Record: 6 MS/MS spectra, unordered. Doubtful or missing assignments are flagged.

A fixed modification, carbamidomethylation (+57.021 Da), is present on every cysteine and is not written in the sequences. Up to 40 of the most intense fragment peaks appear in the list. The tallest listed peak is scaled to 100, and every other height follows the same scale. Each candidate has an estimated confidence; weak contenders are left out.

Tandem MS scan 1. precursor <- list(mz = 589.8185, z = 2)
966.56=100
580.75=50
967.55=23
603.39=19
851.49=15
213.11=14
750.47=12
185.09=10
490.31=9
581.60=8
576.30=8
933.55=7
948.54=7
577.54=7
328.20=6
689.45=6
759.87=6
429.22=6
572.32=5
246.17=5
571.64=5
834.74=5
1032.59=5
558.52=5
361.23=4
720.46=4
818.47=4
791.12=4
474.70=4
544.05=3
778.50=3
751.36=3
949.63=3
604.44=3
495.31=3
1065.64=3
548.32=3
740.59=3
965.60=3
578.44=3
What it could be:
#1 AQKS(+79.97)PQKIAK: 99%
Peak identities: y7+ (851.49), y8++ (490.31), b3+ (328.20), b4+ (495.31), b6+ (720.46), b9+ (1032.59), b7-H3PO4+ (750.47), a8+ (933.55), precursor-H2O++ (580.75), b7-H3PO4+ M+1 (751.36)

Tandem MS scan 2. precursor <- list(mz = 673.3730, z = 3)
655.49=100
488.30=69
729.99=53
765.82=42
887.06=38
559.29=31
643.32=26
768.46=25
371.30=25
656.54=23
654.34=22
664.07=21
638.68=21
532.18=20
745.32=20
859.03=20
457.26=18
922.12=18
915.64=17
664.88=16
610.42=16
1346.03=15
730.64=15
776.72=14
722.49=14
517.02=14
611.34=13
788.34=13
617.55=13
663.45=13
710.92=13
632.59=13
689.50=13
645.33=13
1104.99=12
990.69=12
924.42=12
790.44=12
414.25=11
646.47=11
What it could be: unassigned

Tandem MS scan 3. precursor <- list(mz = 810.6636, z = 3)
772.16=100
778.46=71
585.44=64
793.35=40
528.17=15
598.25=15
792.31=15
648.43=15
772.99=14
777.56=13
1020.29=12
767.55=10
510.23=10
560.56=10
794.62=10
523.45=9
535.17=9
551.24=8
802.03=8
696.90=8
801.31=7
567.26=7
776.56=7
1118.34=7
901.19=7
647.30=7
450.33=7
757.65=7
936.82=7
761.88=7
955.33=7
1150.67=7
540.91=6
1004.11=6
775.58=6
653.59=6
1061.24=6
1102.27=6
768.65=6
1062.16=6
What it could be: unknown

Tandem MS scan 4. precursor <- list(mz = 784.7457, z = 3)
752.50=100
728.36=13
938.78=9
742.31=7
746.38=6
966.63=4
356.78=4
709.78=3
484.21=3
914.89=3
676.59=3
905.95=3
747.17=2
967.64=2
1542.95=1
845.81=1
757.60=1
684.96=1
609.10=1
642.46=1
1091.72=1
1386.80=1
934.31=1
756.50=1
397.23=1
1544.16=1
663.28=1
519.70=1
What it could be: no confident match

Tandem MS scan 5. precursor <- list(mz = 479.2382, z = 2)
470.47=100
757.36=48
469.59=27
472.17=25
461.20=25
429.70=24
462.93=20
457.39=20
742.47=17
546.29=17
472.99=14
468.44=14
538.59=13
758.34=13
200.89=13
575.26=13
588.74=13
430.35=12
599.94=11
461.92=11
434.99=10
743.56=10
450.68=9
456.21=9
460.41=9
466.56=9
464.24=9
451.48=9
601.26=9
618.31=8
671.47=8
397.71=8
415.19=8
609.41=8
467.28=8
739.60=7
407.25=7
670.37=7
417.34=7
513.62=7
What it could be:
#1 TVSDS(+79.97)IKK: 95%
Peak identities: y5+ (670.37), y6+ (757.36), y4-H3PO4+ (457.39), b5-H3PO4+ (472.17), precursor-H3PO4++ (430.35), precursor-H2O++ (470.47)

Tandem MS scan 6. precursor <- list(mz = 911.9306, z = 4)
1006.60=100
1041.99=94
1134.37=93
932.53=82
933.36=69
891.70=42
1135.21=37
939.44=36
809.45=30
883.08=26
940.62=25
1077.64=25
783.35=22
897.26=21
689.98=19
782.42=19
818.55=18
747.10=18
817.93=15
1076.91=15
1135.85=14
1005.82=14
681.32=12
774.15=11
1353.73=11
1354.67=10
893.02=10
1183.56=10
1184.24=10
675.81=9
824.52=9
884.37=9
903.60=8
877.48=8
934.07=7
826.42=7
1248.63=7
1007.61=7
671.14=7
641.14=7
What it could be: none found

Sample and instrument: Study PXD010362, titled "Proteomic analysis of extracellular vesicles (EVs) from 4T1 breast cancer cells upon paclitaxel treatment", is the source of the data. Biological source: Mus musculus. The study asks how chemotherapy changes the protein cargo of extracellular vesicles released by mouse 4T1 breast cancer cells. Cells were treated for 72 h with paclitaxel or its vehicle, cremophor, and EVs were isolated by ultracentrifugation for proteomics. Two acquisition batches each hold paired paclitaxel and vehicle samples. Analysis was carried out on LTQ Orbitrap Elite. Low-resolution MS/MS; allow 0.5 m/z on fragment masses.